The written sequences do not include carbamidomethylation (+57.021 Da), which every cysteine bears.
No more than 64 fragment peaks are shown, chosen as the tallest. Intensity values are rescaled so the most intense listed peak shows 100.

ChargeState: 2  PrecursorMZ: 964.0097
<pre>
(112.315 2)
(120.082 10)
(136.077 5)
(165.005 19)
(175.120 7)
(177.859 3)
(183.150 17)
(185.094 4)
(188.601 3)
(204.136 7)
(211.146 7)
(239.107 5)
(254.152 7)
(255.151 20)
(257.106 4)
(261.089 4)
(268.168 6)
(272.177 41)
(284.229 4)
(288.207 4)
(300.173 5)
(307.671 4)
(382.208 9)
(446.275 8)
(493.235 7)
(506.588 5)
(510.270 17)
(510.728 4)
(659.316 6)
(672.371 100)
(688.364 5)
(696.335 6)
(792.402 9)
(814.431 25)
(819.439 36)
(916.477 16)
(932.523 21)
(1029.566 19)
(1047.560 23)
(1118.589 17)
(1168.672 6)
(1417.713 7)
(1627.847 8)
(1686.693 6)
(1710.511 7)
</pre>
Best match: WIPLGNQADLFPEGTIR
Certainty: very high
PTMs: none
Chemical formula: C89H135N23O25
Mass error: +2.5 ppm
Share of listed intensity explained: 68%
Source protein: DNA-directed RNA polymerases I and III subunit RPAC1 (POLR1C, O15160)
Location: 175-191
Organism: Homo sapiens
Stretches of unproven order: W1-I2, P3-L4, G5-Q7, P12-E13, G14-T15
Labelled peaks:
120.082  immonium F
175.120  y1+
183.150  internal-IP-CO
211.146  internal-IP
268.168  internal-PLG
272.177  a2+
288.207  y2+
300.173  b2+
382.208  internal-PLGN
446.275  y4+
510.270  internal-PLGNQ
672.371  y6+
792.402  b7-NH3+
814.431  y15++
819.439  y7+
932.523  y8+
1047.560  y9+
1118.589  y10+
1417.713  y13+
1627.847  y15+

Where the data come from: Taxonomy: Homo sapiens. Fragmented using HCD.